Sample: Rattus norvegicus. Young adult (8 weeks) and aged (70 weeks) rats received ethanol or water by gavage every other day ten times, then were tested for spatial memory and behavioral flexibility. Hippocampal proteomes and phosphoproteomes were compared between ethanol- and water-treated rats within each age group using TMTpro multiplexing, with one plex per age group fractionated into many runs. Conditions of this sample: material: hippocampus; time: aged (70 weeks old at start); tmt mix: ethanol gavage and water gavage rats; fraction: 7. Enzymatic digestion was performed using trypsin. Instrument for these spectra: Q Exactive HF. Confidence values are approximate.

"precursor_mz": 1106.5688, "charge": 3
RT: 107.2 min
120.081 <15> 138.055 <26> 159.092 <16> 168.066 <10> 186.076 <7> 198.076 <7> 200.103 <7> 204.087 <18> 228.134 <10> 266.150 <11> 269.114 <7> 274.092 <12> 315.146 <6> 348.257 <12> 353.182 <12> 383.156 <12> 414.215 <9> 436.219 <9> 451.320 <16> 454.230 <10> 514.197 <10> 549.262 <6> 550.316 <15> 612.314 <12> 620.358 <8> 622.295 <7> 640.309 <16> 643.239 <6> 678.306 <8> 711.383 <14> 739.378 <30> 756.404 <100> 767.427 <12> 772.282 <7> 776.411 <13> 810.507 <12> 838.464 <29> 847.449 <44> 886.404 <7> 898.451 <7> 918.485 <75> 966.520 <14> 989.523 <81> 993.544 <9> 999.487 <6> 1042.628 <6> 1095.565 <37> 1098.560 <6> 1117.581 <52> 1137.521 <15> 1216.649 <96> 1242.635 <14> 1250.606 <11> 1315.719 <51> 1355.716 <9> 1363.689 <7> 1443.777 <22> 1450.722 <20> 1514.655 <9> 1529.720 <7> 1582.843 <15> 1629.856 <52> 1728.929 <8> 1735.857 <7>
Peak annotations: 120.081 is F immonium, 549.262 is y5, 620.358 is b3, 678.306 is y6, 767.427 is b4, 838.464 is b5, 966.520 is b6, 1095.565 is b7, 1137.521 is y10, 1242.635 is b8, 1250.606 is y11, 1355.716 is b9, 1363.689 is y12, 1450.722 is y13, 1582.843 is b11, 1735.857 is y16
Call: [TMTpro]-DVTFAQEFINLDGISLLTQMVESGTER
Posterior probability: 99%
PTMs: a TMTpro tag on the N-terminus; Formula: C139[13C]7H234N34[15N]2O49S; Monoisotopic mass: 3316.6822 Da; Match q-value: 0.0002; Residues the ladder does not order: D1-T3, N10-L11, D12-I14, T18-V21, S23-R27